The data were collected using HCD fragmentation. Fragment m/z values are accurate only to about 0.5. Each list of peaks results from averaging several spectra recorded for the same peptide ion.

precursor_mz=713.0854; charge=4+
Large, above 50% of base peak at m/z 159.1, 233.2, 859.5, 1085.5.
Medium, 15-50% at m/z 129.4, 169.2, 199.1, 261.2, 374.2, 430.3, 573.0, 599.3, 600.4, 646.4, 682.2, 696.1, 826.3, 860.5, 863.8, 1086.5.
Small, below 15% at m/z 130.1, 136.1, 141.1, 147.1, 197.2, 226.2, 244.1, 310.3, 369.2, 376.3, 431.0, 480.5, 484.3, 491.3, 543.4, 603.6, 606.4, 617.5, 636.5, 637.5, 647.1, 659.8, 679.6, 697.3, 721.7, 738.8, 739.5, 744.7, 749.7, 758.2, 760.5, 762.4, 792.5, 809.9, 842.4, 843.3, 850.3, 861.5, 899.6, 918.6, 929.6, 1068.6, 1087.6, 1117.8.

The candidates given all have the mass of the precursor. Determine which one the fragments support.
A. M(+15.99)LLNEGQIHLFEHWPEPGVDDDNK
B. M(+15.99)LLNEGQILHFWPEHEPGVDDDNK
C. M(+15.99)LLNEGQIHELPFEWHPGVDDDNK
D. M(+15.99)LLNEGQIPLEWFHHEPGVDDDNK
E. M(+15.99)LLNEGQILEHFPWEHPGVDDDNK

Option A: M(+15.99)LLNEGQIHLFEHWPEPGVDDDNK. Matched b and y ion counts: 20 for A, 15 for B, 16 for C, 13 for D and 14 for E.

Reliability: 98%
Peak labels: 859.5 (y8); 233.2 (a2); 1085.5 (y10); 159.1 (imm. W); 261.2 (y2 or b2); 860.5 (y8+i); 1086.5 (y10+i); 374.2 (b3); 430.3 (y8^2); 599.3 (b5-H2O); 762.4 (y7); 606.4 (y5); 543.4 (y10^2); 636.5 (y11^2); 842.4 (y8-NH3); 721.7 (b12^2); 244.1 (y2-NH3 or b2-NH3); 491.3 (y4); 617.5 (b5); 147.1 (y1); 376.3 (y3); 899.6 (y15^2)